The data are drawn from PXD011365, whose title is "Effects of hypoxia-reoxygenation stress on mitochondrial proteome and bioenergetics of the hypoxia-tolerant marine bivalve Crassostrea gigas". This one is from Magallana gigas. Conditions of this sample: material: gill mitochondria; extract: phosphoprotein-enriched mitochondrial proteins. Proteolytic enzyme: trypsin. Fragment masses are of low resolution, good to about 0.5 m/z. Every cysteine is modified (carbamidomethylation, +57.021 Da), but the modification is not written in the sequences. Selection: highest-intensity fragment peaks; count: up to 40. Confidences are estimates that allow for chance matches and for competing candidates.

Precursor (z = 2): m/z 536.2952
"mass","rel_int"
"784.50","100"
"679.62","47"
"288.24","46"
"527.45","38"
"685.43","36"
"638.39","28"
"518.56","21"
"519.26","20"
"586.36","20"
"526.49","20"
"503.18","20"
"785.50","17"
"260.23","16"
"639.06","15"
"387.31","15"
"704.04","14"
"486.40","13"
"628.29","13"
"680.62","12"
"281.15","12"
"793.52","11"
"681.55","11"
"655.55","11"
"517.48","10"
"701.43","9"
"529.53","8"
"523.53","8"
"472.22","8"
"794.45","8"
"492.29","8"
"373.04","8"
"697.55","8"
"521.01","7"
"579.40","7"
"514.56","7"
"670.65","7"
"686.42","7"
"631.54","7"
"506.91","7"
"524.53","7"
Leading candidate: TWVVNPIDK, probability 0.99
Modifications: none; Monoisotopic mass: 1070.5760 Da; Mass error: -0.2 ppm; Bonds covered: 5 of 8; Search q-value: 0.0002
Peak identities:
  472.22 y4
  586.36 y5
  685.43 y6
  784.50 y7
  288.24 b2
  387.31 b3
  486.40 b4
  697.55 b6
  793.52 b7-NH3
  260.23 a2
  527.45 p-H2O²⁺
  686.42 y6 M+1
  785.50 y7 M+1